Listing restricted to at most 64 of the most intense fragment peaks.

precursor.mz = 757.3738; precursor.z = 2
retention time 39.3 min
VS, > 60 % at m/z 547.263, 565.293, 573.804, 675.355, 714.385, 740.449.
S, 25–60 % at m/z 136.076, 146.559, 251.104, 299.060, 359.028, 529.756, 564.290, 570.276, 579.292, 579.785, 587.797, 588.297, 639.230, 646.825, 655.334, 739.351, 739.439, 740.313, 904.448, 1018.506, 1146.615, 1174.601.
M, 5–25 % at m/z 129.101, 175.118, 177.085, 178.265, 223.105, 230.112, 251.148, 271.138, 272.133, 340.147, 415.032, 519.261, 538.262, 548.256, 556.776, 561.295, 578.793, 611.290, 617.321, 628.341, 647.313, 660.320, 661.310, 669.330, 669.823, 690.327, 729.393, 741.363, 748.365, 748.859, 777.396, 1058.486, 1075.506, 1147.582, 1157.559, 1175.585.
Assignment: RDFGAKTQNGVYSA - confident
Formula: C65H100N20O22
Calculated mass: 1512.7321 Da
Backbone bonds with an ion: 8 of 13
Species: Homo sapiens
Observed mass: 1512.733 Da
Residues whose order the peaks leave open: R1-D2, F3-A5, T7-Q8, S13-A14
Annotated peaks:
136.076	imm(Y)
177.085	y2
271.138	int(NGV)
272.133	b2
340.147	y3
519.261	a5
529.756	b10-NH3^2
538.262	b10^2
547.263	b5
578.793	b11-H2O^2
579.292	b11-NH3^2
587.797	b11^2
588.297	b11^2 13C
660.320	b12-H2O^2
669.330	b12^2
675.355	b6
748.365	parent-H2O^2
748.859	parent-NH3^2
904.448	b8
1018.506	b9
1058.486	b10-NH3
1075.506	b10
1157.559	b11-NH3
1174.601	b11

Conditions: Source species: Homo sapiens. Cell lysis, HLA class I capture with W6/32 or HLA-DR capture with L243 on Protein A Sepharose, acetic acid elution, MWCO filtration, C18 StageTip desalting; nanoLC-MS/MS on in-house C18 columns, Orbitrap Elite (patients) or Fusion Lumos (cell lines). Sample details: clinical group: acute myeloid leukemia; extract: HLA-bound peptides (immunoprecipitation). Note that the peptides were measured with no protease digestion. Fragmentation = HCD.